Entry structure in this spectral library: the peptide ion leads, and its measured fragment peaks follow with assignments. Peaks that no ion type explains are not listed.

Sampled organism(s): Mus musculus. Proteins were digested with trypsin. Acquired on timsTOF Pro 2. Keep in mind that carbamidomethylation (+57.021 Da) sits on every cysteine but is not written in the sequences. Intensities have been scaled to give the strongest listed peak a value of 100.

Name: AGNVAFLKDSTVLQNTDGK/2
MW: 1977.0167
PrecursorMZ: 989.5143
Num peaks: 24
243.111 22 b3+
396.180 55 b5-NH3+
413.213 24 b5+
523.256 18 y10-NH3++
534.253 24 y5+
543.251 25 b6-NH3+
560.279 14 b6+
645.284 19 y6-NH3+
656.333 34 b7-NH3+
662.307 77 y6+
673.369 43 b7+
775.387 53 y7+
857.439 22 y8-NH3+
874.449 18 y8+
916.493 43 b9+
975.496 16 y9+
980.502 56 precursor-H2O++
981.007 78 precursor-NH3++
1160.559 23 y11-NH3+
1177.565 100 y11+
1203.631 17 b12+
1305.659 50 y12+
1316.728 20 b13+
1418.747 69 y13+
Chance of being right: 98%

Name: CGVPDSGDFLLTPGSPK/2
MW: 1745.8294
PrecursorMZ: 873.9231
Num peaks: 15
289.134 67 a3+
317.124 76 b3+
472.164 54 internal-PDSGD
485.265 56 y5+
529.205 15 b5+
586.322 39 y6+
699.403 36 y7+
706.863 34 y14-H2O++
707.348 32 y14-NH3++
715.857 92 y14++
793.898 18 y16++
1131.605 15 y11+
1218.633 21 y12+
1333.670 18 y13+
1430.717 100 y14+
Chance of being right: 99%

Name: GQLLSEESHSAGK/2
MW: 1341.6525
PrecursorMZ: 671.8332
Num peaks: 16
275.173 6 y3+
299.170 17 b3+
362.205 22 y4+
412.259 6 b4+
499.261 33 y5+
522.745 12 y10++
523.251 16 y10++ M+1
579.292 27 y11++
586.285 25 y6+
663.309 18 precursor-NH3++
715.332 8 y7+
913.393 19 y9-H2O+
931.407 100 y9+
1044.498 48 y10+
1051.481 7 b10-NH3+
1157.582 33 y11+
Chance of being right: 99%